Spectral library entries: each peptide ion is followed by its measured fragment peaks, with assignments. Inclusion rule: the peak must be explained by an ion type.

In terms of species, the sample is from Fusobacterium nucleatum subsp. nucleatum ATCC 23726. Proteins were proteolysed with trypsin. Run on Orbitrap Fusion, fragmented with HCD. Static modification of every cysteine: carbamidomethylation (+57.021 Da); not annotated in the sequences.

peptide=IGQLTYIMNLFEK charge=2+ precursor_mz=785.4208
136.076 160 imm(Y)
147.113 134 y1
171.113 205 b2
186.088 363 internal GQ
187.145 179 internal LT-CO
197.129 155 internal LT-H2O
215.140 151 internal LT
228.135 84 internal NL
237.124 153 internal TY-CO
246.092 191 internal MN
249.161 108 internal YI-CO
258.146 171 y2-H2O
261.161 82 internal LF
265.119 175 internal TY
271.177 187 a3
276.156 174 y2
277.156 116 internal YI
299.172 999 b3
359.176 408 internal IMN
360.193 134 internal LTY-H2O
375.204 103 internal NLF
378.204 210 internal LTY
423.226 435 y3
472.261 75 internal IMNL
522.241 85 internal YIMN
536.310 269 y4
650.354 327 y5
781.395 510 y6
894.479 335 y7
1057.543 302 y8
1158.590 348 y9
1271.675 117 y10
Match probability: 0.99

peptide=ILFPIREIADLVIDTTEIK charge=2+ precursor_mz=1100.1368
199.181 240 a2
217.134 90 internal FP-CO
227.176 355 b2
229.119 143 internal DL
231.098 106 internal TE
245.129 131 internal FP
260.197 426 y2
328.188 91 internal DLV
371.230 184 y3-H2O
389.241 113 y3
490.289 173 y4
584.842 255 b10++
591.337 314 y5
641.383 191 b11++
706.364 178 y6
819.448 121 y7
982.610 83 b8
1053.648 102 b9
1091.633 95 parent-NH3++
1168.674 999 b10
1281.759 498 b11
1352.832 176 a12
1380.828 657 b12
1465.917 123 a13
1466.920 133 a13 13C
1493.913 232 b13
1608.939 371 b14
1940.077 127 b17
Match probability: 0.99

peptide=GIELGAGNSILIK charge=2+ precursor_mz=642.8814
129.102 706 y1-H2O
130.086 480 y1-NH3
143.118 999 a2
147.113 762 y1
171.113 774 b2
260.198 404 y2
300.156 388 b3
373.282 319 y3
872.523 348 y9
Match probability: 0.99